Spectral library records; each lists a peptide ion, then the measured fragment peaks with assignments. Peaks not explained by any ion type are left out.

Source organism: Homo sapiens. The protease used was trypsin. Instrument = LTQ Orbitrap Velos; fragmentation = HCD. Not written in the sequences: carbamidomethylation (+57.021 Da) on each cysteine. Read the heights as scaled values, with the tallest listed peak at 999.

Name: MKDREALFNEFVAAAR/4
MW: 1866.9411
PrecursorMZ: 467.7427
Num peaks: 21
102.0549 102 imm(E)
104.0528 56 imm(M)
115.0863 33 internal AA-CO
120.0806 999 imm(F)
143.0812 36 internal AA
158.0920 53 y_1-NH3
175.1184 149 y_1
229.1285 62 y_2-NH3
244.0918 30 internal NE
246.1553 45 y_2
262.1173 53 internal FN
300.1656 33 y_3-NH3
317.1919 120 y_3
388.2285 481 y_4
487.2962 238 y_5
553.2750 40 b_9++
617.7950 31 b_10++
634.3641 28 y_6
844.4309 49 b_7
991.4981 43 b_8
1105.5387 27 b_9
Reliability: confident, 99%